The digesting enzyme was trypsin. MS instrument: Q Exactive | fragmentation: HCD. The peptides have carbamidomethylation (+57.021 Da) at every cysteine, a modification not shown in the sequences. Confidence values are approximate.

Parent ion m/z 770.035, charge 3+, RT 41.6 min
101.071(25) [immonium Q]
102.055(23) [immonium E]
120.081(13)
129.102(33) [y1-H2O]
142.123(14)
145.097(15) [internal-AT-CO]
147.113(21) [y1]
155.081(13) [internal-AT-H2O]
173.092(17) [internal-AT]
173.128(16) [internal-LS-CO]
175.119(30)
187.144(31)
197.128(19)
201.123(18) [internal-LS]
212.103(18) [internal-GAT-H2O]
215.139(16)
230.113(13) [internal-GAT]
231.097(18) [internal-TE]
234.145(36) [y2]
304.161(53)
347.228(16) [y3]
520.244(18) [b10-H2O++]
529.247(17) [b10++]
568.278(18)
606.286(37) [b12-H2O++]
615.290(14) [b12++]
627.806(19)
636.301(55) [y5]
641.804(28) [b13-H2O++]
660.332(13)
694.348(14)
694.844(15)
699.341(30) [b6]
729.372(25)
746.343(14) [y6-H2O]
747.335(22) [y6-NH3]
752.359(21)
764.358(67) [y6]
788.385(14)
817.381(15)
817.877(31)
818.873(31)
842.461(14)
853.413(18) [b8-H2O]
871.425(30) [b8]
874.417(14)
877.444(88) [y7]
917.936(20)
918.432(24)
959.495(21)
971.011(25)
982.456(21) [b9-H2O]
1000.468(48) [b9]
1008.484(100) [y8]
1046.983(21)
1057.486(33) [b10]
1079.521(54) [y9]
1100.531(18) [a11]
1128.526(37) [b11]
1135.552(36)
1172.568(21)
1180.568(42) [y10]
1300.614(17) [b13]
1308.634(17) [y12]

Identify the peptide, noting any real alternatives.
GLRNEEATEGATAMLQCELSK
Confidence in the match: very high, 99%
Competing matches: none

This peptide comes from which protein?
Isoform 7 of Obscurin (OBSCN, Q5VST9-7), residues 4764 to 4784.